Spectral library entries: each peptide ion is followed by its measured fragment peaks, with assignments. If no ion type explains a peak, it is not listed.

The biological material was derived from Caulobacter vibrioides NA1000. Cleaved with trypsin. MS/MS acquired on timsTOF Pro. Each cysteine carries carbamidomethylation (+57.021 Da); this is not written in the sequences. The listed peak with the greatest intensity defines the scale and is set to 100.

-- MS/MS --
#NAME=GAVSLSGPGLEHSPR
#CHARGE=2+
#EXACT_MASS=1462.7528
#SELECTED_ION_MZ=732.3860
297.151 | 7 b4-H2O+
315.167 | 2 b4+
359.203 | 13 y3+
410.238 | 8 b5-H2O+
475.243 | 7 y9++
496.260 | 10 y4+
497.275 | 6 b6-H2O+
518.760 | 5 y10++
572.304 | 2 b7+
609.813 | 3 y12-H2O++
625.306 | 6 y5+
651.343 | 2 b8-H2O+
738.400 | 3 y6+
821.454 | 3 b10-H2O+
892.457 | 23 y8+
932.461 | 3 y9-NH3+
949.482 | 34 y9+
1018.506 | 4 y10-H2O+
1036.520 | 40 y10+
1149.596 | 8 y11+
1236.629 | 19 y12+
1335.713 | 15 y13+
1463.763 | 100 precursor+
Confidence: 99%

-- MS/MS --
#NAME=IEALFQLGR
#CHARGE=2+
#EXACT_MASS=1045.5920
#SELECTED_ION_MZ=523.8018
215.137 | 5 a2+
243.134 | 14 b2+
276.133 | 4 int. FQ
314.169 | 17 b3+
328.195 | 1 y3-NH3+
345.224 | 5 y3+
389.217 | 4 int. LFQ
399.259 | 5 a4+
427.257 | 2 b4+
461.239 | 2 int. EALF
473.281 | 30 y4+
603.324 | 2 y5-NH3+
620.350 | 66 y5+
733.435 | 32 y6+
787.444 | 2 y7-NH3+
804.471 | 100 y7+
915.501 | 2 y8-H2O+
933.515 | 25 y8+
Confidence: 99%

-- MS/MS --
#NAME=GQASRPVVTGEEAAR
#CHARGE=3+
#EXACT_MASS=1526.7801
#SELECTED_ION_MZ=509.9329
257.124 | 7 b3+
446.241 | 9 y4+
482.249 | 5 b5-H2O+
500.258 | 12 b5+
557.273 | 5 y5-H2O+
575.277 | 4 y5+
627.836 | 5 y12-NH3++
632.292 | 30 y6+
636.334 | 12 y12++
636.839 | 18 y12++ 13C
696.378 | 21 b7+
733.346 | 30 y7+
767.447 | 4 a8+
795.434 | 11 b8+
879.466 | 3 b9-NH3+
896.499 | 9 b9+
1028.540 | 4 y10+
1342.713 | 100 y13+
Confidence: 99%